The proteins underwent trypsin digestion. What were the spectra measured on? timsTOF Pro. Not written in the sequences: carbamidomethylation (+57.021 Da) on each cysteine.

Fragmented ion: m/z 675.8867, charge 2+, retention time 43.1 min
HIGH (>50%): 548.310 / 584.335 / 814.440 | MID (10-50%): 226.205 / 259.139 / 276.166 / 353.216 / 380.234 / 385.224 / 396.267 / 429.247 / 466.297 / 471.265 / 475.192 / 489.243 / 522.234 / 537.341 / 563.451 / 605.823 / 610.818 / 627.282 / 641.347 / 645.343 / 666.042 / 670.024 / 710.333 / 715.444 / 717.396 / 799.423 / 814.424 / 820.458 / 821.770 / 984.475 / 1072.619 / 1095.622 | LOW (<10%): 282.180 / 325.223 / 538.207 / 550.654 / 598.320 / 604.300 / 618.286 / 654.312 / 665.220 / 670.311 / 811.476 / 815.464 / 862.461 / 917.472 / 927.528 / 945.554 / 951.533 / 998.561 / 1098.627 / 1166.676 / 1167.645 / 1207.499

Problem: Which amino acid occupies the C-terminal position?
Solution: That is arginine (R).

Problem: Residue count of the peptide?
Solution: 14 residues in total.

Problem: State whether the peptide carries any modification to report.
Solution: No, nothing to report.

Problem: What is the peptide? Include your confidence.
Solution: ALAPALPLVGGDTR
Estimated probability: 99%

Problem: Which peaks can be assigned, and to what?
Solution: y2 at 276.166, y6 at 604.300, y7 at 717.396, y8 at 814.440, y9 at 927.528, y10 at 998.561, y11 at 1095.622, y11++ at 548.310, b4 at 353.216, b6 at 537.341, y2-NH3 at 259.139, a4 at 325.223, int LAP at 282.180

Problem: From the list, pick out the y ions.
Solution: y2, y6, y7, y8, y9, y10 and y11.

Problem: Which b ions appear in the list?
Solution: b4 and b6.

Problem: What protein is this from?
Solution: NADH-ubiquinone oxidoreductase subunit (CCNA_03718, A0A0H3CCA7), residues 170 to 183.

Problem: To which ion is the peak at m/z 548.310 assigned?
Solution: The peak at m/z 548.310 is assigned to y11++, which represents the last 11 residues (PALPLVGGDTR), charge 2+.